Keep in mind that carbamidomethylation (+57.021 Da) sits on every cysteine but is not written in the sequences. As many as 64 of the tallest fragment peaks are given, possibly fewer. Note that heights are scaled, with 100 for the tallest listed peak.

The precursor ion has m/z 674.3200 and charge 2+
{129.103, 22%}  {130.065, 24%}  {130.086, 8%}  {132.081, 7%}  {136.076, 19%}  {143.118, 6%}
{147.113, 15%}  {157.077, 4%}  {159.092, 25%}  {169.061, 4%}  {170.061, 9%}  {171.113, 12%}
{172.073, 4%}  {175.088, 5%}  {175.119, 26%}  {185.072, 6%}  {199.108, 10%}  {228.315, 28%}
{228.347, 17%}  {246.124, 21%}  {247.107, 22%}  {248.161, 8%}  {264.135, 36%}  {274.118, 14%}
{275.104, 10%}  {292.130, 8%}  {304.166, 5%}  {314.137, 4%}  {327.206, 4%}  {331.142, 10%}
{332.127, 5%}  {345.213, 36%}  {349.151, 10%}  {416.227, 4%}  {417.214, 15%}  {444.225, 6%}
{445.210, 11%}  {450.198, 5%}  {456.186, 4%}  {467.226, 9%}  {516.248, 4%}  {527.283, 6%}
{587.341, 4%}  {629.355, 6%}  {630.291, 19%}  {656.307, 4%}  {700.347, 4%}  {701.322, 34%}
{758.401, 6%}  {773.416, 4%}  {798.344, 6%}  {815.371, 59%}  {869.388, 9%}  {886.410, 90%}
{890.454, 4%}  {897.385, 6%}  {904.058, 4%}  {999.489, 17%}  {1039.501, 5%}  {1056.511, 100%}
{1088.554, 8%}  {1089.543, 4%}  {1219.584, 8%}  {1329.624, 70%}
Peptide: QYGLANAYYER - 99%
Elemental formula: C61H86N16O19
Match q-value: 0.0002
Protein match: Predicted O-linked N-acetylglucosamine transferase, SPINDLY family (NCTC10529_01246, A0AAX2J3U6)
Location: 167-177
Precursor neutral mass: 1346.625 Da
Matched peaks:
m/z 1056.511: y(9)
m/z 886.410: y(7)
m/z 815.371: y(6)
m/z 264.135: a(2)
m/z 701.322: y(5)
m/z 175.119: y(1)
m/z 630.291: y(4)
m/z 136.076: immonium Y
m/z 999.489: y(8)
m/z 274.118: b(2)-H2O
m/z 171.113: internal-GL
m/z 445.210: b(4)-NH3
m/z 349.151: b(3)
m/z 275.104: b(2)-NH3
m/z 331.142: b(3)-H2O
m/z 467.226: y(3)
m/z 869.388: y(7)-NH3
m/z 292.130: b(2)
m/z 1219.584: y(10)
m/z 444.225: b(4)-H2O
m/z 798.344: y(6)-NH3
m/z 143.118: internal-GL-CO
m/z 304.166: y(2)
m/z 332.127: b(3)-NH3
m/z 450.198: y(3)-NH3
m/z 516.248: b(5)-NH3
m/z 700.347: b(7)-H2O

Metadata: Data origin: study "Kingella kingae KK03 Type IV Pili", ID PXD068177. The analysed material came from Kingella kingae PYKK081. Enzyme used for proteolysis: trypsin. Data acquired on Orbitrap Exploris 480.